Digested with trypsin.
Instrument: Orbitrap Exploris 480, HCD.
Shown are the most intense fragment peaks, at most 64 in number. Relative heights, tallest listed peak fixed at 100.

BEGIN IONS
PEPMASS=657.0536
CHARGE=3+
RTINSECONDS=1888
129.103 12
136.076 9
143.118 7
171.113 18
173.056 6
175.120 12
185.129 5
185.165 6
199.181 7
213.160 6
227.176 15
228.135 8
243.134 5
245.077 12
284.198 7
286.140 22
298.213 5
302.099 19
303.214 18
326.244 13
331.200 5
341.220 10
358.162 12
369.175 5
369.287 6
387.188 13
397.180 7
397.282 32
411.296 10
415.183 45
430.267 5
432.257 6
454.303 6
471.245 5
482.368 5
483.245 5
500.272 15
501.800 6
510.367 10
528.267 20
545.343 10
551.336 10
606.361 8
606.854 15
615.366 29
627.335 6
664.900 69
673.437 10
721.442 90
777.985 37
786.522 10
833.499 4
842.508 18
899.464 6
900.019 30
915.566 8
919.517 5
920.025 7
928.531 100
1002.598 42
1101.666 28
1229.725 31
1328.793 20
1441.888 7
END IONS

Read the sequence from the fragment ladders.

The precursor m/z of 657.0536 at charge 3+ translates to a neutral mass of 1968.139 Da.

Reading the y ions from the C-terminus, with water plus a proton (19.018) as the start:
y1 175.120: +156.102 = R
y2 303.214: +128.094 = K
y3 432.257: +129.043 = E
y4 545.343: +113.086 = L/I
y5 673.437: +128.094 = K
y6 786.522: +113.085 = L/I
y7 915.566: +129.044 = E
y8 1002.598: +87.032 = S
y9 1101.666: +99.068 = V
y10 1229.725: +128.059 = Q
y11 1328.793: +99.068 = V
y12 1441.888: +113.095 = L/I
Whole peptide (MH+) minus the last y ion: 527.26 = an unread stretch

b ladder, starting at 1.007 for a proton, read from the N-terminus:
b2 171.113: +170.106 = tentatively A + V, or G + L/I, order unknown
b3 286.140: +115.027 = D
b4 415.183: +129.043 = E
b5 528.267: +113.084 = L/I

From these steps alone: (170.106 Da)DELLVQVSELKLEKR. Read L as L or I.

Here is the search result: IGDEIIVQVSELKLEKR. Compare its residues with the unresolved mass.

170.106 = IG (calculated 170.106)
Total: 1968.126 Da calculated, 1968.139 Da from the precursor.

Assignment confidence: 99%
Peak annotations: {"a2+": 143.12, "b2+": 171.11, "internal GD": 173.06, "y1+": 175.12, "internal IV-CO": 185.17, "internal II-CO": 199.18, "internal IV": 213.16, "internal II": 227.18, "internal VQ": 228.14, "internal EI": 243.13, "internal DE": 245.08, "b3+": 286.14, "internal GDE": 302.10, "y2+": 303.21, "internal IIV": 326.24, "internal IVQ": 341.22, "internal DEI": 358.16, "a4+": 387.19, "b4+": 415.18, "y3+": 432.26, "internal IIVQ": 454.30, "internal DEII": 471.25, "a5+": 500.27, "y8++": 501.80, "b5+": 528.27, "y4+": 545.34, "y9++": 551.34, "y10-H2O++": 606.36, "y10-NH3++": 606.85, "y10++": 615.37, "y11++": 664.90, "y5+": 673.44, "y12++": 721.44, "y13++": 777.99, "y6+": 786.52, "y14-H2O++": 833.50, "y14++": 842.51, "y15++": 900.02, "y7+": 915.57, "y16-H2O++": 919.52, "y16-NH3++": 920.03, "y16++": 928.53, "y8+": 1002.60, "y9+": 1101.67, "y10+": 1229.73, "y11+": 1328.79, "y12+": 1441.89}